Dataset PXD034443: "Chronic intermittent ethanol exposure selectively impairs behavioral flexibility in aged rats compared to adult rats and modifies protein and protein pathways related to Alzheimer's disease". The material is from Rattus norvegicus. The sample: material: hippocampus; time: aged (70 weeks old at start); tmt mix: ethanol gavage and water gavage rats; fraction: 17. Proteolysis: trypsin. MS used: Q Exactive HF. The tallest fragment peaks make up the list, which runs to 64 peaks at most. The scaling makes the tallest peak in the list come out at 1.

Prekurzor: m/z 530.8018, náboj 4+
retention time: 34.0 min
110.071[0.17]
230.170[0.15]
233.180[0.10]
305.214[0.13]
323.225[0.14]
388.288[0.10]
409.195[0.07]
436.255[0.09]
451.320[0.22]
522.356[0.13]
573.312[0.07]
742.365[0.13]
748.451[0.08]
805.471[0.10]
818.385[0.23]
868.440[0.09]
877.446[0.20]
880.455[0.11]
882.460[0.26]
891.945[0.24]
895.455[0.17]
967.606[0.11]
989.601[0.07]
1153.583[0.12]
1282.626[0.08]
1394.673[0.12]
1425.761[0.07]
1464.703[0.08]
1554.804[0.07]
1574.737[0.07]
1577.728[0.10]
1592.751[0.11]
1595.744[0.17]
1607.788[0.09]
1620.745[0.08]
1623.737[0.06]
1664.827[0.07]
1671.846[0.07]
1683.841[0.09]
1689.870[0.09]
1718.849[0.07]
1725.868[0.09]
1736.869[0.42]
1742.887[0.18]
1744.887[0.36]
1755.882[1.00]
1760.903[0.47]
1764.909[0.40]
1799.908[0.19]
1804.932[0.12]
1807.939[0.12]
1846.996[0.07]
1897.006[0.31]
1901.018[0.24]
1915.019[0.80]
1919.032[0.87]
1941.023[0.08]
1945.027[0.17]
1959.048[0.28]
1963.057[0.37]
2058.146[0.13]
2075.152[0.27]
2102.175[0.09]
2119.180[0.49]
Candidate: no reliable match